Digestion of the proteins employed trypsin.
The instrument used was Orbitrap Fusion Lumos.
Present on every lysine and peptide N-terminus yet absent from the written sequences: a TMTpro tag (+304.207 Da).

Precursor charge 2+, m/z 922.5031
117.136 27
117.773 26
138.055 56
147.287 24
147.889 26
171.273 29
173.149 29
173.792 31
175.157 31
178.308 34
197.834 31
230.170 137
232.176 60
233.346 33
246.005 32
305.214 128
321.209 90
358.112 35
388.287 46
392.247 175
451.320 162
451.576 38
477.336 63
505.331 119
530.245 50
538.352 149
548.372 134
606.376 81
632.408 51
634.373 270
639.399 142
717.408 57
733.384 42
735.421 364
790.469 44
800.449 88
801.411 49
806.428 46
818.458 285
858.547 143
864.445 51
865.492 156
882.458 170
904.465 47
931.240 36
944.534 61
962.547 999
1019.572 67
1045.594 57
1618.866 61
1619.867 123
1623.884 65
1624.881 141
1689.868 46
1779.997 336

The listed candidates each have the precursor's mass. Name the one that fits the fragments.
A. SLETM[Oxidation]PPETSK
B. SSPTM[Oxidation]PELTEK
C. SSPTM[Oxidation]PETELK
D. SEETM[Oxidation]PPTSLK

SLETM[Oxidation]PPETSK, listed as A. b and y ion matches: 10 for A, 2 for B, 2 for C and 2 for D.

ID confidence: 0.99
Marked peaks: 962.547 (y6) | 735.421 (b4) | 818.458 (b5-CH4SO) | 634.373 (b3) | 392.247 (b1) | 882.458 (b5) | 451.320 (y1) | 865.492 (y5) | 538.352 (y2) | 639.399 (y3) | 305.214 (whole tag) | 505.331 (b2) | 606.376 (a3) | 477.336 (a2) | 944.534 (y6-H2O) | 717.408 (b4-H2O) | 864.445 (b5-H2O)